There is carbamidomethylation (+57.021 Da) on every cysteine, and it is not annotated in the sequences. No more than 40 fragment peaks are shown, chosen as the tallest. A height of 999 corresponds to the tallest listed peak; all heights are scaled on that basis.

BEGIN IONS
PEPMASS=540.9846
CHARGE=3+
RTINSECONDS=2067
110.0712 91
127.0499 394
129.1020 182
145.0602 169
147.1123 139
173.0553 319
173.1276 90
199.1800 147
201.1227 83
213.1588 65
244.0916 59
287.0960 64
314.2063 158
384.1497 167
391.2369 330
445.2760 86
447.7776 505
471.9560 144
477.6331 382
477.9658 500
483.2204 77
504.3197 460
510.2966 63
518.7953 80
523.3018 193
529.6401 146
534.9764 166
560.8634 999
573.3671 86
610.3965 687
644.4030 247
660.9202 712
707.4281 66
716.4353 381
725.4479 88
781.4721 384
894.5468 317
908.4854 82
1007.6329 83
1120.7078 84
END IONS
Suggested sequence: GDQTVLILHAKVAQK (prob. 99%)
Chemical formula: C72H125N21O21
Bonds covered: 11 of 14
From protein: Recombining binding protein suppressor of hairless (RBPJ, Q06330)
Protein's organism: Homo sapiens
Measured neutral mass: 1619.932 Da
Order not shown by the fragments: G1-D2, V12-Q14
Fragment ions: y10++ = 560.8634; y12++ = 660.9202; y11++ = 610.3965; y8++ = 447.7776; y9++ = 504.3197; y7 = 781.4721; y13-NH3++ = 716.4353; y7++ = 391.2369; b2 = 173.0553; y8 = 894.5468; y6 = 644.4030; y1-H2O = 129.1020; a2 = 145.0602; b4-H2O = 384.1497; precursor-H2O+++ = 534.9764; internal-TVL = 314.2063; y1 = 147.1123; immonium H = 110.0712; internal-TV-CO = 173.1276; y5 = 573.3671; y4 = 445.2760; y10 = 1120.7078; y9 = 1007.6329; internal-TV = 201.1227; b5-H2O = 483.2204; internal-VL = 213.1588; internal-DQ = 244.0916

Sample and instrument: Sample organism: Homo sapiens. Proteolysis was carried out with trypsin. Tandem mass spectra were obtained by HCD.